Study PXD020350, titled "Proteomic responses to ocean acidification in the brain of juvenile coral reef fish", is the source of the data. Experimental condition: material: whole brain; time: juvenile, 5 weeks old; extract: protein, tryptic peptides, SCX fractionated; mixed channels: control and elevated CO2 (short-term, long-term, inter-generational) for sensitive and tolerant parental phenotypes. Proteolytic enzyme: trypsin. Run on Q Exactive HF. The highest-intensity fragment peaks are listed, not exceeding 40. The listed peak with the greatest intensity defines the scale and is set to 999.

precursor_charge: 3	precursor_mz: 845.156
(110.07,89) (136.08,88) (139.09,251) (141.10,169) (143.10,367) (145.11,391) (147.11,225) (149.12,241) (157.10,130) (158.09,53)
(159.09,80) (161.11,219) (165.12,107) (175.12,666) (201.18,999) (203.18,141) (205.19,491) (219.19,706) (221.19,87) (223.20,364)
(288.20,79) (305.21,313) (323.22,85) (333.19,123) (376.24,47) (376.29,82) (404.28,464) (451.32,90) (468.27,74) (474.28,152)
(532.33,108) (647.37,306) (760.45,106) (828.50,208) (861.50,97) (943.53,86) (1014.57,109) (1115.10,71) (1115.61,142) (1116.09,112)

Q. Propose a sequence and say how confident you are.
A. {"[iTRAQ8plex]-VQDLTPEK[iTRAQ8plex]ADQLIWLR": "99%"}

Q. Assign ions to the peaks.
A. y1-NH3+ 158.09, W immonium 159.09, y1+ 175.12, y2+ 288.20, whole tag 305.21, a1+ 376.29, b1+ 404.28, y3+ 474.28, b2+ 532.33, b3+ 647.37, b4+ 760.45, y6+ 828.50, b5+ 861.50, y7+ 943.53, y8+ 1014.57, b14-NH3++ 1115.10, b14-NH3++ 13C 1115.61

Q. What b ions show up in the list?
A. b1, b2, b3, b4 and b5.

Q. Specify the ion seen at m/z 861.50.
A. m/z 861.50 is labelled b5+, which refers to the first 5 residues (VQDLT), charge 1+.

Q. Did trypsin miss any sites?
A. Missed after K8; count 1.